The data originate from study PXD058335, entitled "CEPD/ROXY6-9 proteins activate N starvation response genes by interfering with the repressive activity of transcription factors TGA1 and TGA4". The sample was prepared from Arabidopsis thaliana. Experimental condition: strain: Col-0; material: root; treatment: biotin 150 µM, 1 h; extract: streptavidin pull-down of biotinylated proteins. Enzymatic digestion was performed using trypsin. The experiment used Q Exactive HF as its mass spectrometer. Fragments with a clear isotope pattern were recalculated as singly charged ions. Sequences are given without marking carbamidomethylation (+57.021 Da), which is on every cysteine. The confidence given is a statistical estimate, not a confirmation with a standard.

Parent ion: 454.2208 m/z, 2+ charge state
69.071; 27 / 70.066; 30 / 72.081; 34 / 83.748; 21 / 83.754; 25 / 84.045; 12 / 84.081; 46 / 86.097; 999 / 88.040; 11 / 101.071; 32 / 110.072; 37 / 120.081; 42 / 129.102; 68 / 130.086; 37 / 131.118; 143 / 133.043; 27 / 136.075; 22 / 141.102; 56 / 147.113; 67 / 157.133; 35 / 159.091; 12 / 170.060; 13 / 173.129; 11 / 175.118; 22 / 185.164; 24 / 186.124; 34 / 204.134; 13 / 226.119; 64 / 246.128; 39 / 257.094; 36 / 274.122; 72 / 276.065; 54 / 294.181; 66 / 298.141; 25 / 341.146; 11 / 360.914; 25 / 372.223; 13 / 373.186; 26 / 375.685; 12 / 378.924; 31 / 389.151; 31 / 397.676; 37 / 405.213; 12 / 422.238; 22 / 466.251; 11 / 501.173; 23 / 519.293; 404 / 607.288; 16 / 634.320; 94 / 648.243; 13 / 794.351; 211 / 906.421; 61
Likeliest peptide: ICDPQFK, 0.99
PTMs: only the fixed ones
Theoretical neutral mass: 906.4269 Da
Bond coverage: 6 of 6
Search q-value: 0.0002
Residues whose order the peaks leave open: none
Fragment ions: 147.113 y1, 294.181 y2, 422.238 y3, 519.293 y4, 634.320 y5, 794.351 y6, 397.676 y6(2+), 274.122 b2, 389.151 b3, 129.102 y1-H2O, 130.086 y1-NH3, 405.213 y3-NH3, 246.128 a2, 226.119 int(PQ), 276.065 int(CD), 341.146 int(DPQ), 373.186 int(PQF), 501.173 int(CDPQ), 70.066 imm(P), 84.045 imm(Q-NH3), 84.081 imm(K-NH3), 86.097 imm(L/I), 88.040 imm(D), 101.071 imm(Q), 120.081 imm(F), 133.043 imm(C(cam))